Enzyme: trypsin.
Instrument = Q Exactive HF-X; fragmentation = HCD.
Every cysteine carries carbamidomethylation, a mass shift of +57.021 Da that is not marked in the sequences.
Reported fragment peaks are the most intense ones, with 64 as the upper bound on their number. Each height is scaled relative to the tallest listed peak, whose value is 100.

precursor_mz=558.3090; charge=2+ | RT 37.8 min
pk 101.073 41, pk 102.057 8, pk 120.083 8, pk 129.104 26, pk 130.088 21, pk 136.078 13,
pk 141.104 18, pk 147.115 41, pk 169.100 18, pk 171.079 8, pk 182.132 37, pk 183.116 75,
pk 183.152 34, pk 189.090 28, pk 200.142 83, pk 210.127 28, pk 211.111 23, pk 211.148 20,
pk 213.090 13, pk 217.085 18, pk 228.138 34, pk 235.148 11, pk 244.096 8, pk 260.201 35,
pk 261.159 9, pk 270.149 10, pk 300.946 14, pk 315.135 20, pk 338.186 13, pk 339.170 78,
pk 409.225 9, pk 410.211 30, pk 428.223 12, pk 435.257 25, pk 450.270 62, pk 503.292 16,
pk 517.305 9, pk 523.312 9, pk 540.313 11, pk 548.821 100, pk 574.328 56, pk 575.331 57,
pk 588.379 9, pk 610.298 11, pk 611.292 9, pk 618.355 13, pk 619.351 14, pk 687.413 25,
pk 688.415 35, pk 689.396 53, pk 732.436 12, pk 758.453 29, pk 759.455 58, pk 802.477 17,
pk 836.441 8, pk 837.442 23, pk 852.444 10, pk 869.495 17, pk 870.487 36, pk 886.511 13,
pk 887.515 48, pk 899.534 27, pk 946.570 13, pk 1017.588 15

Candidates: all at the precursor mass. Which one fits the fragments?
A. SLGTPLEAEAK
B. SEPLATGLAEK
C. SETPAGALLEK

B.

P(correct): 99%
Interpreted peaks: 147.115 y1; 517.305 y5; 618.355 y6; 689.396 y7; 802.477 y8; 899.534 y9; 450.270 y9 2+; 217.085 b2; 129.104 y1-H2O; 130.088 y1-NH3; 189.090 a2; 102.057 imm E